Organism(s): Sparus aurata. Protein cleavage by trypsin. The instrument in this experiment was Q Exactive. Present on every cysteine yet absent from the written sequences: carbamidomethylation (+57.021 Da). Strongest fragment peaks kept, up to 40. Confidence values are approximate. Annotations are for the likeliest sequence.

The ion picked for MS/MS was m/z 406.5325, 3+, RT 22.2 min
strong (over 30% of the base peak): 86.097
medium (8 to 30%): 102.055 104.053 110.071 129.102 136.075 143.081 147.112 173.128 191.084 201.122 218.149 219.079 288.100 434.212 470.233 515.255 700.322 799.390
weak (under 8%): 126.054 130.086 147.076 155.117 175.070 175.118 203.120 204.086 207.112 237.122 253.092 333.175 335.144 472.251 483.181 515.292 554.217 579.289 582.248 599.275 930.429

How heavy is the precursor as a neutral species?
1216.576 Da. Working: subtract the proton mass 1.00728 from the m/z, then multiply by 3.

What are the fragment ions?
147.112: y1 +K, 218.149: y2 +A, 333.175: y3 +D, 470.233: y4 +H, 599.275: y5 +E, 700.322: y6 +T, 799.390: y7 +V, 930.429: y8 +M, 201.122: b2 +LS, 129.102: y1-H2O, 130.086: y1-NH3, 582.248: y5-NH3, 173.128: a2, 147.076: int(SS-CO), 175.070: int(SS), 191.084: int(SM-CO), 219.079: int(SM), 253.092: int(HD), 483.181: int(TEHD), 86.097: immonium L/I, 102.055: immonium E, 104.053: immonium M, 110.071: immonium H

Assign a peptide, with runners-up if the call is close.
LSSMVTEHDAK (0.99)